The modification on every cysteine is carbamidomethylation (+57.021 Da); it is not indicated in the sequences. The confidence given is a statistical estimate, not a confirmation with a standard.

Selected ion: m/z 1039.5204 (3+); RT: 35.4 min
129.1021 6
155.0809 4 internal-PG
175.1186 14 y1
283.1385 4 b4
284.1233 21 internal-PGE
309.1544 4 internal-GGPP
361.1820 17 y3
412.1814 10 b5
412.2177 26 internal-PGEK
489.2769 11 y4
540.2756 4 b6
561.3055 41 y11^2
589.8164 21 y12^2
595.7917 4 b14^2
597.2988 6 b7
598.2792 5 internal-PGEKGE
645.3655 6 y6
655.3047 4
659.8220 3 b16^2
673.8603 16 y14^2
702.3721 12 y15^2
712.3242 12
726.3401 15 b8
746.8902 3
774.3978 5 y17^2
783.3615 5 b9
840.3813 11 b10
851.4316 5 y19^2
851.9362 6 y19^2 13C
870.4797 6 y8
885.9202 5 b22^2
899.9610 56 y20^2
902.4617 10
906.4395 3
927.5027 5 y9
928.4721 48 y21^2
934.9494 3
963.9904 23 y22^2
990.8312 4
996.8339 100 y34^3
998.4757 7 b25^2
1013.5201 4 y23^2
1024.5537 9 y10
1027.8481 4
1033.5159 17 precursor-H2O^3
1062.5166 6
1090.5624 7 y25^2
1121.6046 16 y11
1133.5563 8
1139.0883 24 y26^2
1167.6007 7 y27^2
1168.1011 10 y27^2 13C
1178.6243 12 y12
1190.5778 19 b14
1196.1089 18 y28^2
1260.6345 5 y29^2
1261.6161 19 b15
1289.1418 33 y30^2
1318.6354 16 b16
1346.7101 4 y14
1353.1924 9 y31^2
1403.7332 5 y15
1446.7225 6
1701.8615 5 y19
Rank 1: GAPGEKGEGGPPGVAGPPGGSGPAGPPGPQGVKGER
How sure: high
Elemental formula: C133H210N42O45
Calculated mass: 3115.5435 Da
Cleavages seen: 26 of 35
Protein: Collagen alpha-1(III) chain (COL3A1, P02461)
Residues: 828-863
Organism: Homo sapiens
Precursor neutral mass: 3115.539 Da
Residues whose order the peaks leave open: G1-A2, P3-G4, P12-G13, P18-G19, G20-S21, P23-A24, P29-Q30, G31-V32, G34-E35

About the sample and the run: The sample material stems from Homo sapiens. The sample was digested using trypsin. Fragmented using HCD.